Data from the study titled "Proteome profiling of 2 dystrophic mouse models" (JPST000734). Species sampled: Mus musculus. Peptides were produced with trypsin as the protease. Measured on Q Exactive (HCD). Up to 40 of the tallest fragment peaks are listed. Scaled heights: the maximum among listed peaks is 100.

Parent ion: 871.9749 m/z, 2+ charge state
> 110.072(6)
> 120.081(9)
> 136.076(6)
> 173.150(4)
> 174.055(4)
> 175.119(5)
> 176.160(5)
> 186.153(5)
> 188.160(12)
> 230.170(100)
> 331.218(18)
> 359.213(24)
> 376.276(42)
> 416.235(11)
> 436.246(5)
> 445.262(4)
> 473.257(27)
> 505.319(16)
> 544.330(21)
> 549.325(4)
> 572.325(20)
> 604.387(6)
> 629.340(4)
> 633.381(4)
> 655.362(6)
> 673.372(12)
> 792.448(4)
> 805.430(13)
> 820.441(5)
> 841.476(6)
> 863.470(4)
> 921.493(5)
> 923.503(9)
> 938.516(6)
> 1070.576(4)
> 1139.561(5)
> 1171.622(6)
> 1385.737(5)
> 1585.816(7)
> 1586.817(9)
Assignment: [TMT6plex]-EGGVTFTW[Dioxidation]VEK[TMT6plex]
Match probability: 90%
Runners-up: none close
Modified residues: a TMT 6/10/11-plex tag on the N-terminus, dioxidation on W8 and a TMT 6/10/11-plex tag on K11
Chemical formula: C74[13C]8H125N15[15N]2O24
Calculated monoisotopic mass: 1741.9292 Da
Share of listed intensity explained: 78%
Protein: Signal transducer and activator of transcription 3 (Stat3, P42227)
Location: 616-626
Protein's organism: Mus musculus
Measured neutral mass: 1741.935 Da
Assigned peaks:
* 230.170 = cleaved tag
* 376.276 = y1
* 473.257 = b3
* 359.213 = b1
* 544.330 = a4
* 572.325 = b4
* 331.218 = a1
* 505.319 = y2
* 805.430 = y4-NH3
* 673.372 = b5
* 416.235 = b2
* 120.081 = Imm-F
* 923.503 = y5
* 604.387 = y3
* 655.362 = b5-H2O
* 1171.622 = y7
* 820.441 = b6
* 1139.561 = b8
* 921.493 = b7
* 792.448 = a6
* 445.262 = a3
* 1070.576 = y6